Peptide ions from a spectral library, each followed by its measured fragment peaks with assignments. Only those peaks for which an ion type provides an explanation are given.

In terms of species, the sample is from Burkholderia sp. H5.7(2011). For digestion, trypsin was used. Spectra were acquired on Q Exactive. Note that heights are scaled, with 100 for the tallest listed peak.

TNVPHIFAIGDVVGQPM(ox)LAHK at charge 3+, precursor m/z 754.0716
1165.605 [100] b11
712.383 [95] y6
897.463 [93] y8
216.098 [70] b2
648.384 [54] y6-CH4SO
880.468 [49] b8
1264.674 [42] b12
833.465 [41] y8-CH4SO
996.531 [36] y9
583.305 [35] b11^2
993.554 [30] b9
662.361 [26] b6
235.120 [21] int PH
356.695 [20] y6^2
809.439 [19] b7
932.537 [19] y9-CH4SO
284.172 [17] y2
566.307 [15] int PHIFA
286.137 [15] int IGD
315.167 [13] b3
823.414 [11] y7-NH3
468.292 [11] y4
1267.640 [11] y12
266.162 [10] y2-H2O
1050.567 [10] b10
549.277 [9] b5
171.113 [9] int IG
412.213 [9] b4
186.088 [9] int GQ
973.513 [8] y18^2
355.208 [8] y3
348.202 [8] int PHI
285.155 [8] int VGQ
Reliability: 99%

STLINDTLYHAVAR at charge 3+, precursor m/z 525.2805
175.119 [100] y1
716.382 [71] y6
553.321 [63] y5
580.297 [63] y10^2
284.160 [52] b3-H2O
136.075 [39] Y immonium
161.092 [39] a2
416.260 [37] y4
189.087 [36] b2
829.463 [33] y7
1159.584 [31] y10
636.840 [30] y11^2
110.071 [26] H immonium
1045.535 [23] y9
930.509 [22] y8
465.763 [22] y8^2
171.076 [20] b2-H2O
571.282 [15] b10-NH3^2
523.276 [15] y9^2
246.156 [9] y2
358.696 [8] y6^2
345.224 [8] y3
Reliability: 99%

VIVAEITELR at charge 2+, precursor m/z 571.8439
930.525 [100] y8
185.165 [89] a2
213.160 [69] b2
86.097 [66] L/I immonium
831.455 [66] y7
760.420 [30] y6
631.376 [24] y5
518.292 [17] y4
288.202 [14] y2
175.119 [13] y1
312.228 [11] b3
171.112 [11] int VA
143.118 [8] int VA-CO
300.155 [8] int VAE
413.237 [4] int IVAE
201.087 [4] int AE
84.045 [4] E-H2O immonium
417.243 [3] y3
742.409 [3] y6-H2O
284.196 [3] int IVA
102.055 [3] E immonium
383.264 [3] b4
215.139 [1] int IT
243.135 [1] int EI
512.305 [1] b5
158.092 [1] y1-NH3
187.144 [1] int IT-CO
501.270 [1] y4-NH3
173.092 [1] int AE-CO
197.128 [1] int IT-H2O
913.492 [1] y8-NH3
271.175 [1] y2-NH3
Reliability: 99%